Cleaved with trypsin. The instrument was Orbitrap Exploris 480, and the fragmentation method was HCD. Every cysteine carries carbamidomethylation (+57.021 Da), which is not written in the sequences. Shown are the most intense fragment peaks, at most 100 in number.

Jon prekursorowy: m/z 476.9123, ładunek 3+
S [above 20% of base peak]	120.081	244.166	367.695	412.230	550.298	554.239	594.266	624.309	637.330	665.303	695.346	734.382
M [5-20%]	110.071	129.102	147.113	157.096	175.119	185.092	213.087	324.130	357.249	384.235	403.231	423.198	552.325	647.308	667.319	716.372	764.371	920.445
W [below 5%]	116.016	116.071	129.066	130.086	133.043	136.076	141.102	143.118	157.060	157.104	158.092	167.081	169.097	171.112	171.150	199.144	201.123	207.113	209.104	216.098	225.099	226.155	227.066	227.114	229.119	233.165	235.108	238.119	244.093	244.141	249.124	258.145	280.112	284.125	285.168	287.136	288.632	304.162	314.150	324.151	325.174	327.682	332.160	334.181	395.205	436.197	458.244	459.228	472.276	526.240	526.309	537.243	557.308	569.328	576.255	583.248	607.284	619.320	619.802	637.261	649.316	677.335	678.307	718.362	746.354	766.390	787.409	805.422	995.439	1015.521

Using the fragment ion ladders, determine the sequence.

Neutral mass 1427.715 Da (precursor m/z 476.9123, 3+).

y ions, from the C-terminus, starting at water plus a proton (19.018):
y1 175.119: +156.101 = R
y2 304.162: +129.043 = E
y3 403.231: +99.069 = V
y4 550.298: +147.067 = F
y5 637.330: +87.032 = S
y6 734.382: +97.052 = P
y7 805.422: +71.040 = A
y8 920.445: +115.023 = D
Mass difference, last y ion to MH+: 508.28 = an unread stretch

b series | from N-terminus | start H+ (1.007):
b2 244.141: +243.134 = a gap (could be D + K, or R + S, in either order)
b4 412.230: +168.089 = a gap (could be A + P, in either order)
b6 624.309: +212.079 = a gap (could be D + P, in either order)
b7 695.346: +71.037 = A

The complement of y 920.445 lies 97.05 from b 412.230: P

These steps get as far as {243.134}{168.089}PDAPSFVER, leaving the gaps open.

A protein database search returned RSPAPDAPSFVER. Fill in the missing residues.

RS weighs 243.133, for the gap of 243.134.
PA weighs 168.090, for the gap of 168.089.
Whole peptide: calculated 1427.716 Da, measured 1427.715.

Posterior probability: 99%
What each peak is: 120.081 Imm-F, 141.102 internal PA-CO, 157.096 internal SP-CO, 158.092 y1-NH3, 167.081 internal SP-H2O, 169.097 internal PA, 175.119 y1, 185.092 internal SP, 201.123 internal VE-CO, 207.113 internal SF-CO, 213.087 internal PD, 227.114 b2-NH3, 229.119 internal VE, 235.108 internal SF, 244.141 b2, 284.125 internal APD, 287.136 y2-NH3, 304.162 y2, 314.150 internal PSF-H2O, 332.160 internal PSF, 367.695 y6++, 384.235 a4, 395.205 b4-NH3, 403.231 y3, 412.230 b4, 550.298 y4, 607.284 b6-NH3, 619.320 y5-H2O, 624.309 b6, 637.330 y5, 677.335 b7-H2O, 695.346 b7, 716.372 y6-H2O, 734.382 y6, 787.409 y7-H2O, 805.422 y7, 920.445 y8